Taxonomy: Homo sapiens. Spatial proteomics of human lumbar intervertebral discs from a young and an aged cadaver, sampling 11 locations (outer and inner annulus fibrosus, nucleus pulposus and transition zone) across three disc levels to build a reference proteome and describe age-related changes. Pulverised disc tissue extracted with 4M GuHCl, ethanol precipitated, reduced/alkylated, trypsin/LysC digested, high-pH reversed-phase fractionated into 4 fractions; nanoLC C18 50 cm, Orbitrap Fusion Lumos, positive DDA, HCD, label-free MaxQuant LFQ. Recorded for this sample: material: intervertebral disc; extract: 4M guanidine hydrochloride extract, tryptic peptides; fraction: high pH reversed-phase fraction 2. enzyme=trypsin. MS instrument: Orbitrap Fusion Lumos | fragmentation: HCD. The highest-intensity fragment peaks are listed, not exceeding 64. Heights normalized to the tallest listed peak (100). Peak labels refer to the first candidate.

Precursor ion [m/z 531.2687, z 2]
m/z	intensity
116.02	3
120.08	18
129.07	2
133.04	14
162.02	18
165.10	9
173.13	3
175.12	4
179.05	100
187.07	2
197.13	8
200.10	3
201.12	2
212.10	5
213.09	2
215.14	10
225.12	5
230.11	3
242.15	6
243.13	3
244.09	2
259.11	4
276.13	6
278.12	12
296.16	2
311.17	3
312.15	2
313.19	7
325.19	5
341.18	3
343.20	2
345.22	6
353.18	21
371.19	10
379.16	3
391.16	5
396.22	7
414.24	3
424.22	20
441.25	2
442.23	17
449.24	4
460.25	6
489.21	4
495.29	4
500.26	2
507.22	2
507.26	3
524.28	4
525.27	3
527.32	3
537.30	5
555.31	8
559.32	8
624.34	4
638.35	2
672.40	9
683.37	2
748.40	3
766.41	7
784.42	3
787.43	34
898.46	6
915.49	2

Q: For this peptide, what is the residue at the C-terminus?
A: Cysteine, C.

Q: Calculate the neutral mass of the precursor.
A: 1060.523 Da, where the mass equals 2 times (m/z − 1.00728).

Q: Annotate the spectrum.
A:
ion	m/z
y1	179.05
y2	278.12
y3	379.16
y4	507.22
b2	243.13
b3	371.19
b4	442.23
b5	555.31
b6	683.37
b7	784.42
y4-H2O	489.21
b2-H2O	225.12
b3-H2O	353.18
b4-H2O	424.22
b5-H2O	537.30
b7-H2O	766.41
a2	215.14
a3	343.20
a4	414.24
a5	527.32
TV-CO internal	173.13
QA internal	200.10
TV internal	201.12
QT-H2O internal	212.10
QT internal	230.11
IQ internal	242.15
IQA internal	313.19
QALQ internal	441.25
C(cam) immonium	133.04

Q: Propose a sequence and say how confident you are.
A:
- EIQALQTVC[+57.0215], probability 0.99

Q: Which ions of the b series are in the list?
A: b2, b3, b4, b5, b6 and b7.

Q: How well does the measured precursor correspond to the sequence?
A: +0.5 ppm, based on a calculated m/z of 531.2684.

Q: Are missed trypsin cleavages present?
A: None present.